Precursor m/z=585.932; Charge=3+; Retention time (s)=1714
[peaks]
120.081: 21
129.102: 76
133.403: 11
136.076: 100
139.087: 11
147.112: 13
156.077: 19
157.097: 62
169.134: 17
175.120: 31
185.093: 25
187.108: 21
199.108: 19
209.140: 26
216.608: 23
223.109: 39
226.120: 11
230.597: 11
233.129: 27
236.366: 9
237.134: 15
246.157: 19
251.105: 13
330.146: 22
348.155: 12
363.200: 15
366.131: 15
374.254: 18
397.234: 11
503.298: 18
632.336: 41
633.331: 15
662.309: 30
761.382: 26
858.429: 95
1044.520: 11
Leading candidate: SPYSYDANPEEEKAR (very high)
Modified residues: none
Chemical formula: C75H110N20O29
Calculated mass: 1754.7748 Da
Bond coverage: 9 of 14
Order taken from the database: S1-P2, S4-N8
Fragment ions: 136.076 = imm(Y), 858.429 = y_7, 157.097 = a_2, 632.336 = y_5, 223.109 = internal YS-CO, 175.120 = y_1, 761.382 = y_6, 185.093 = b_2, 330.146 = b_3-H2O, 246.157 = y_2, 374.254 = y_3, 503.298 = y_4, 366.131 = internal SYD, 251.105 = internal YS, 348.155 = b_3

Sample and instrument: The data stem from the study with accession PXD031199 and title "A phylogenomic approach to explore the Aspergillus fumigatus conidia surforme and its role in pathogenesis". Conditions of this sample: material: conidial surface peptides (trypsin shaving); medium: potato dextrose agar. Peptides were generated by digestion with trypsin. The instrument in this experiment was Q Exactive HF.